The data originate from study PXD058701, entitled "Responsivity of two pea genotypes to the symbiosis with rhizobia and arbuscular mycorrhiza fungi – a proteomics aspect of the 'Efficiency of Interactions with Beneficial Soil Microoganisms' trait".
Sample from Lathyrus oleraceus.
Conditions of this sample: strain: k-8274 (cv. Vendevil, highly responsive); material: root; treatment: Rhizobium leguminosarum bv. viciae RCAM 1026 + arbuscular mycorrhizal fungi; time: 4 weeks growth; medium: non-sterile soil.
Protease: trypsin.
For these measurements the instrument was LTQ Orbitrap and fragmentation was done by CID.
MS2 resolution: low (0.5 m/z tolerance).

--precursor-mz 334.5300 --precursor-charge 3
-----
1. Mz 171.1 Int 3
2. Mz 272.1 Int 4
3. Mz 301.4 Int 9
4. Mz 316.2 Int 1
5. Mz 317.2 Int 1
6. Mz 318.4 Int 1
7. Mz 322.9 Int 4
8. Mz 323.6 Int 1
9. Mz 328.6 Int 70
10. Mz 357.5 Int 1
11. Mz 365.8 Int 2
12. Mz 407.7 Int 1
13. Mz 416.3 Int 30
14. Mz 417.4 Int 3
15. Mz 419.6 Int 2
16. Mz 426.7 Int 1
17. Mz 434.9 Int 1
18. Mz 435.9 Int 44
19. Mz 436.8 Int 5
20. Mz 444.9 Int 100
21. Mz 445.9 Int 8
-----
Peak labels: 171.1 -> b2 | 272.1 -> b3 | 301.4 -> y5 2+ | 328.6 -> precursor-H2O 3+ | 416.3 -> y3 | 417.4 -> y3 isotope | 444.9 -> y8 2+
Proposed peptide: IGTEGQIRK (prob. 98%)
Modified residues: none; Molecular formula: C42H76N14O14; Share of listed intensity explained: 74%; Bonds covered: 5 of 8; Taxon: Pisum sativum